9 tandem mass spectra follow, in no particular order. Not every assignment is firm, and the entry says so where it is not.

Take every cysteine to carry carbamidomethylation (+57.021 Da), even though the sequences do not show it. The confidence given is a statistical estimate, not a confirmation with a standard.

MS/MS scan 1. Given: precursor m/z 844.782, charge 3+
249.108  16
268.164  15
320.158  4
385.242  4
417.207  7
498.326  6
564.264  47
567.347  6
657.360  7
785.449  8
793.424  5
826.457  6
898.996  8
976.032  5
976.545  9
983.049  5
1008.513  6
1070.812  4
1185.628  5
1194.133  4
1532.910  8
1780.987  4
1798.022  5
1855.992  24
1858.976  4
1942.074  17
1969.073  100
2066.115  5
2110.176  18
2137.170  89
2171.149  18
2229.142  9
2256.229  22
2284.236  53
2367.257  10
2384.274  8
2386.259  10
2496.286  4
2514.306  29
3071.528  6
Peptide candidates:
  ATLVLSSLHDFKPELFGLPAFTE, probability 0.90
Ion assignments: 1969.073 is b18, 2137.170 is b20, 2284.236 is b21, 564.264 is y5, 1855.992 is b17, 2256.229 is a21, 249.108 is y2, 268.164 is b3-H2O, 2367.257 is b22-H2O, 2229.142 is y20-H2O, 657.360 is int PELFGL, 826.457 is b15++, 498.326 is b5, 567.347 is b6-H2O, 2066.115 is b19, 976.032 is b18-H2O++, 320.158 is int AFT, 385.242 is b4

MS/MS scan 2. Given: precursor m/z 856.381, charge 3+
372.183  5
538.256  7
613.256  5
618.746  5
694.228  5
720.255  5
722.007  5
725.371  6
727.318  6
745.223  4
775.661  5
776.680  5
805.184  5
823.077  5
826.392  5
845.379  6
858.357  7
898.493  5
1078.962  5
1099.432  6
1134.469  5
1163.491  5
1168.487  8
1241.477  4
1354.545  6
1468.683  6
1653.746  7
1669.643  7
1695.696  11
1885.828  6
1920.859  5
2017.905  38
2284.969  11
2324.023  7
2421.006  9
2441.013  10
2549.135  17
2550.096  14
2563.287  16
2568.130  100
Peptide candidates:
  ELFCPEHGECICHICLVEHK, probability 0.90
Ion assignments: 2017.905 is y16, 2421.006 is b19, 1669.643 is b13, 1099.432 is b9, 1468.683 is y11, 1354.545 is b11-H2O, 1920.859 is y15, 898.493 is y7, 1241.477 is b10-H2O

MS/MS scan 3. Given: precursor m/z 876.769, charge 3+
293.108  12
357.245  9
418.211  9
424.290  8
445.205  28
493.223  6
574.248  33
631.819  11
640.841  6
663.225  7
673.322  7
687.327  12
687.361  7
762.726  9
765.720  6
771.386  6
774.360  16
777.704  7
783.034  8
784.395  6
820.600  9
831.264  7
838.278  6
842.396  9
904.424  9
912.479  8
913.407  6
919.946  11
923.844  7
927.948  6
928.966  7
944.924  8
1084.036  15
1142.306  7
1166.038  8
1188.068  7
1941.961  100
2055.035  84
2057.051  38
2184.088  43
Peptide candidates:
  [Gln->pyro-Glu]-QGLYELSANNFELHVSQGNHFIK, probability 0.60
Ion assignments: 1941.961 is y17, 2055.035 is y18, 2184.088 is y19, 574.248 is b5, 445.205 is b4, 774.360 is b7, 1084.036 is y19-NH3++, 687.327 is b6, 912.479 is y8-H2O, 493.223 is int YELS, 927.948 is y16++

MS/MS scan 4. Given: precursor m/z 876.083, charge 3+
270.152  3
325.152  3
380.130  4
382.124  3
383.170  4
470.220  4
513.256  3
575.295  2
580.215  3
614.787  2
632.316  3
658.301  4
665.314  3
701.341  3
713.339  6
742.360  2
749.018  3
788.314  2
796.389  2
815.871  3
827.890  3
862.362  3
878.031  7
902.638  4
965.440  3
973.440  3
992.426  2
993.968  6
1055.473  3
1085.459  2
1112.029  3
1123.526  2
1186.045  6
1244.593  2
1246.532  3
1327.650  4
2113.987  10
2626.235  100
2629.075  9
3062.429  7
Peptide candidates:
  AALEQEAEEEKAPEKPEDVQEEK, probability 0.90
Ion assignments: 2626.235 is prec, 2113.987 is y18, 1186.045 is y20++, 713.339 is b7, 1327.650 is y11, 973.440 is y8, 632.316 is y5, 614.787 is b11++

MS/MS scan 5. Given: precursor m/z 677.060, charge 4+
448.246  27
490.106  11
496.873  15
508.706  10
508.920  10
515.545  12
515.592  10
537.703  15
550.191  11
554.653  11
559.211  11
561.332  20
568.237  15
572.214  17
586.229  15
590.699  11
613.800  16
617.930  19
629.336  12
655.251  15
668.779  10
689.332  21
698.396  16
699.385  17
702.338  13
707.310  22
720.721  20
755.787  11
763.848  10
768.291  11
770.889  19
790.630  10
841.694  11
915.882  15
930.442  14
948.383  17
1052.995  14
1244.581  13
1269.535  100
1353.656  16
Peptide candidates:
  TM[Oxidation]EAHPYSTMHNSNNYLHLSVSR, probability 0.90
Ion assignments: 448.246 is y4, 561.332 is y5, 770.889 is y13++, 698.396 is y6, 586.229 is b5, 930.442 is y16++, 508.706 is b9-H2O++

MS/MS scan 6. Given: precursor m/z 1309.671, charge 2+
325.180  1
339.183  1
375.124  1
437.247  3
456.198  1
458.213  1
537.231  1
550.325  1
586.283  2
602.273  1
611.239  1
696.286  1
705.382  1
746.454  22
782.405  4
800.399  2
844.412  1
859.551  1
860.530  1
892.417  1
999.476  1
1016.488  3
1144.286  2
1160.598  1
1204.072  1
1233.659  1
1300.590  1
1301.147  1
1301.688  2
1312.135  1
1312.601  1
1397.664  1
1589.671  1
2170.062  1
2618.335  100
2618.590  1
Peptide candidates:
  AAASLGDTLSEQQLGDSDIPVIVYR, probability 0.90
Ion assignments: 2618.335 is prec, 746.454 is y6, 782.405 is b9-H2O, 437.247 is y3, 1016.488 is b11, 586.283 is b7, 859.551 is y7, 1233.659 is y11, 550.325 is y4, 1301.147 is prec-NH3++

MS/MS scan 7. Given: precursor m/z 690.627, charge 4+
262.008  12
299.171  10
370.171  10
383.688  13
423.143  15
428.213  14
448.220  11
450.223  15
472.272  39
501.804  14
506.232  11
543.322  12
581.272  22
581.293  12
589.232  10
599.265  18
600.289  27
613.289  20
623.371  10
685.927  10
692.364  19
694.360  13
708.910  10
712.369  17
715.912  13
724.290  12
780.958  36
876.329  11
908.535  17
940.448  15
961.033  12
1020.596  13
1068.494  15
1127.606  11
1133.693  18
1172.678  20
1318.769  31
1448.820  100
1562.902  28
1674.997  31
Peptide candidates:
  SPQTQGIASSELIEGQLLGHIKPVEK, probability 0.60
Ion assignments: 472.272 is y4, 780.958 is y14++, 1318.769 is y12, 1133.693 is y10, 1068.494 is b11-H2O, 428.213 is int IEGQ, 501.804 is y9-H2O++, 299.171 is int QGI

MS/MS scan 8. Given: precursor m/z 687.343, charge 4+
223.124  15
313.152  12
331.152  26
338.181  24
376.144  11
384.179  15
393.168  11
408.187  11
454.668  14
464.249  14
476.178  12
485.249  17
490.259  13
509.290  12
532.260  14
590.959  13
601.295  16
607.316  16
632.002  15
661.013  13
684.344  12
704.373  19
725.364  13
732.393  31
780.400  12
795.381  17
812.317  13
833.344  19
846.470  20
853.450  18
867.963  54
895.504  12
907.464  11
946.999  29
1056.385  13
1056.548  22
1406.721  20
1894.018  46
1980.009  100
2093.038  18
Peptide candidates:
  SAFSSGVMSGTGSALHSVTHLLESVER, probability 0.60
Ion assignments: 1980.009 is y19, 867.963 is y16++, 732.393 is y6, 946.999 is y18++, 338.181 is int LHS, 1406.721 is y12, 2093.038 is y20-H2O, 601.295 is y5-H2O, 490.259 is y4

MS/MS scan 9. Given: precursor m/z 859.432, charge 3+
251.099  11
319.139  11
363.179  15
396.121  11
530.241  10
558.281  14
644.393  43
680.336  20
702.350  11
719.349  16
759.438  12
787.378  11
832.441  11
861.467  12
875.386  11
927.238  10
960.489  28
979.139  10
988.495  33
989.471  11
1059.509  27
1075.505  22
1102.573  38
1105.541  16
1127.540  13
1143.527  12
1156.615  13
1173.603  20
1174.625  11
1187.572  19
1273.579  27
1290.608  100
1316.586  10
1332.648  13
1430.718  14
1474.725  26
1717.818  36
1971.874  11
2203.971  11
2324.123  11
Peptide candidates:
  IHLQTTDYGNFLANETNPLTVSK, probability 0.90
Ion assignments: 1290.608 is b11, 644.393 is y6, 1102.573 is y10, 1717.818 is b15, 1273.579 is b11-NH3, 1474.725 is b13, 1173.603 is y11, 1143.527 is b10, 319.139 is int GNF, 702.350 is b12++

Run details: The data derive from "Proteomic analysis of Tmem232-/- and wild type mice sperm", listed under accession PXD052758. The sample originates from Mus musculus. Digestion of the proteins employed trypsin. Acquisition instrument: timsTOF Pro. Fragment peaks have been charge-reduced to 1+ wherever their charge could be determined.